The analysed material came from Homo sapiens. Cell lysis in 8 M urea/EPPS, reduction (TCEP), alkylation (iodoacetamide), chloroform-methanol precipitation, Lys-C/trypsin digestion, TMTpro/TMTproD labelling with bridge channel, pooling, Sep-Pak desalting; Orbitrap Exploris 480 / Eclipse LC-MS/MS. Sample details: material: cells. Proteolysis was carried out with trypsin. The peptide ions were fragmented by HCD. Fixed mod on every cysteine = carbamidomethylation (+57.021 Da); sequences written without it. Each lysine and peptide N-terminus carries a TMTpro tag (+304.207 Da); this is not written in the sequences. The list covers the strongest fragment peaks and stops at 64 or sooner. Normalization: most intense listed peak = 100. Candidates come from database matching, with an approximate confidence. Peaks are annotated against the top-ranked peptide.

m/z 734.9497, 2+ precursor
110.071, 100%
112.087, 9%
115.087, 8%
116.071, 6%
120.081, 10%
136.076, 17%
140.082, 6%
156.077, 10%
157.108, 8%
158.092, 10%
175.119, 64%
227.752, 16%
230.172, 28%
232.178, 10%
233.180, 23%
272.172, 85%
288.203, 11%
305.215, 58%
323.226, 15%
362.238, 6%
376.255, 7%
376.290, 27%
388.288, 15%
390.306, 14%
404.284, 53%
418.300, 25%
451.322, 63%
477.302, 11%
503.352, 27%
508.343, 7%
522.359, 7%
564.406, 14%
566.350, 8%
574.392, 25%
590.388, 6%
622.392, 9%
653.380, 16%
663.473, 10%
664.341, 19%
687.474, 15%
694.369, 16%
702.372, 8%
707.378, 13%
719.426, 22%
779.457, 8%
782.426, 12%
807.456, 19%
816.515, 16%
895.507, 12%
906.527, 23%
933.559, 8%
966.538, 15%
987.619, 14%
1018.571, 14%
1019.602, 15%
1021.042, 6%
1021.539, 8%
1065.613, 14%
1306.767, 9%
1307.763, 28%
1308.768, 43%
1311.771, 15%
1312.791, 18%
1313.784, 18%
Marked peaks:
m/z 451.322: y1
m/z 566.350: y2
m/z 653.380: y3
m/z 782.426: y4
m/z 895.507: y5
m/z 966.538: y6
m/z 1065.613: y7
m/z 404.284: b1
m/z 503.352: b2
m/z 574.392: b3
m/z 687.474: b4
m/z 816.515: b5
m/z 1018.571: b7
m/z 376.290: a1
m/z 305.215: whole tag
Sequence: VVALESDK
Confidence in the match: 99%
Also possible: none
Chemical formula: C53[13C]14H115N11[15N]4O20; Calculated mass: 1467.8794 Da; Mass error: +3.7 ppm; Share of listed intensity explained: 30%; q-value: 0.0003; Protein's organism: Homo sapiens; Observed mass: 1467.885 Da; Order not shown by the fragments: none